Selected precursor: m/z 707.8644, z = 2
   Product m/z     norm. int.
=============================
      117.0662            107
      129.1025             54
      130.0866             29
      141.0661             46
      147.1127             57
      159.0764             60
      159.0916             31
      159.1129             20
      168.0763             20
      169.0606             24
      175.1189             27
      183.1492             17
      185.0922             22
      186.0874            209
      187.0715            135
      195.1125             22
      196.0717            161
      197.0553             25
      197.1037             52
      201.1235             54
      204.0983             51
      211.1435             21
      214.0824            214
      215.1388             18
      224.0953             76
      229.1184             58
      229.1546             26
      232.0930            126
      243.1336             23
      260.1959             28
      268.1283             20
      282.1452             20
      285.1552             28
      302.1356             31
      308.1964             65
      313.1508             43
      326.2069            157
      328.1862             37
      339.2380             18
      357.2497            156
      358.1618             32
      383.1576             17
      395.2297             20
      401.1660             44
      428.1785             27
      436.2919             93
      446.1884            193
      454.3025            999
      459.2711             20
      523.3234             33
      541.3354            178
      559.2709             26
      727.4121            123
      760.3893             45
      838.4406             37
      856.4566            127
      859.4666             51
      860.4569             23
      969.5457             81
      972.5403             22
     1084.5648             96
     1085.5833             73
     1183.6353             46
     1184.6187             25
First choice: (cam)-SSVDLEWSPPLK
Match confidence: 70%
Also possible: another sequence or form - 30%
Precursor neutral mass: 1413.714 Da
Assignments:
ion	m/z
y1	147.11
y2	260.20
y3	357.25
y4	454.30
y5	541.34
y6	727.41
y7	856.46
y8	969.55
y9	1084.56
y10	1183.64
b2	232.09
b4	446.19
b5	559.27
y1-H2O	129.10
y1-NH3	130.09
y3-H2O	339.24
y4-H2O	436.29
y5-H2O	523.32
y7-H2O	838.44
b2-H2O	214.08
b3-H2O	313.15
b4-H2O	428.18
a1	117.07
a2	204.10
internal-PL-CO	183.15
internal-SP	185.09
internal-PP	195.11
internal-DL-CO	201.12
internal-PL	211.14
internal-LE-CO	215.14
internal-DL	229.12
internal-LE	243.13
internal-SPP	282.15
internal-SVD	302.14
internal-PPL	308.20
internal-VDL	328.19
internal-DLE	358.16
internal-SPPL	395.23
imm W	159.09

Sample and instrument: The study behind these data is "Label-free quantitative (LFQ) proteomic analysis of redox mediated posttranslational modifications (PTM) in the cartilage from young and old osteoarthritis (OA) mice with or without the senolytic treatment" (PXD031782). The sample was taken from Mus musculus. Sample conditions: strain: C57BL/6; material: knee joint cartilage; health: osteoarthritis (anterior cruciate ligament transection). Protease used: trypsin. Note that the instrument was Q Exactive HF.